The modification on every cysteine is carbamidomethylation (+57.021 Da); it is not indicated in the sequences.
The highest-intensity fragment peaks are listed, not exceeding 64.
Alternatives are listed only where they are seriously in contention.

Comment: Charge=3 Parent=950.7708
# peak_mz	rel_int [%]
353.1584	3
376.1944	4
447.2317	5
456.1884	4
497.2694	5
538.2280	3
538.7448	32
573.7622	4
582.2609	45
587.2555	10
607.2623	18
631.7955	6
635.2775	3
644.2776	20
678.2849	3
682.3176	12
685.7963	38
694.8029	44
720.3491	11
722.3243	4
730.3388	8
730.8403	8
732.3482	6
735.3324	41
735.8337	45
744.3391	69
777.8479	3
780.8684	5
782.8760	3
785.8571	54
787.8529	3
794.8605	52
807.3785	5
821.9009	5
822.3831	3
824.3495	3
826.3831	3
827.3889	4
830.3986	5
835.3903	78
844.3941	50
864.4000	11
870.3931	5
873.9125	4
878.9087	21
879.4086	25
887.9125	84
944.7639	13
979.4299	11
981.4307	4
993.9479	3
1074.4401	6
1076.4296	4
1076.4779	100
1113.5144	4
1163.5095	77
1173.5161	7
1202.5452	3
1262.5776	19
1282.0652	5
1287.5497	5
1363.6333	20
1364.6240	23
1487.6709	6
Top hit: TNHYGHNSYVNTVTVSPDGSLCASGGR
Probability: 99%
Other contenders: n/a
PTMs: only the fixed ones; Elemental formula: C118H180N38O43S; Calculated monoisotopic mass: 2849.2787 Da; Mass error: +4.2 ppm; Share of listed intensity explained: 90%; Bonds covered: 18 of 26; Residues the ladder does not order: T1-H3, Y4-N7, S24-R27
Fragment ions: 353.1584 = b3 | 376.1944 = y4 | 447.2317 = y5 | 456.1884 = b8^2+ | 538.7448 = y11^2+ | 582.2609 = y12^2+ | 587.2555 = b10^2+ | 607.2623 = y6 | 631.7955 = y13^2+ | 635.2775 = b11-H2O^2+ | 644.2776 = b11^2+ | 682.3176 = y14^2+ | 685.7963 = b12-H2O^2+ | 694.8029 = b12^2+ | 720.3491 = y7 | 735.3324 = b13-H2O^2+ | 735.8337 = b13-NH3^2+ | 744.3391 = b13^2+ | 785.8571 = b14-H2O^2+ | 794.8605 = b14^2+ | 807.3785 = y8 | 824.3495 = b7 | 830.3986 = y17-H2O^2+ | 835.3903 = b15-H2O^2+ | 844.3941 = b15^2+ | 864.4000 = y9 | 878.9087 = b16-H2O^2+ | 879.4086 = b16-NH3^2+ | 887.9125 = b16^2+ | 944.7639 = prec-H2O^3+ | 979.4299 = y10 | 993.9479 = b18^2+ | 1074.4401 = b9 | 1076.4779 = y11 | 1113.5144 = b21-H2O^2+ | 1163.5095 = y12 | 1173.5161 = b10 | 1202.5452 = b22^2+ | 1262.5776 = y13 | 1287.5497 = b11 | 1363.6333 = y14 | 1487.6709 = b13

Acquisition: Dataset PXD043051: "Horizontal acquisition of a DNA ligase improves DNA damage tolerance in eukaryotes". The origin of the sample is Adineta vaga. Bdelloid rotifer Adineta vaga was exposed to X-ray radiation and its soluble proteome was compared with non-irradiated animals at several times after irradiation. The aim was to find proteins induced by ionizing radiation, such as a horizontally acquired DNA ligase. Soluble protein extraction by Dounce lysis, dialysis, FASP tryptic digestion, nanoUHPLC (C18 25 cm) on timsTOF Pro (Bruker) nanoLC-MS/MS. Conditions of this sample: material: whole animal soluble protein extract. Enzymatic digestion was performed using trypsin. What were the spectra measured on? timsTOF Pro.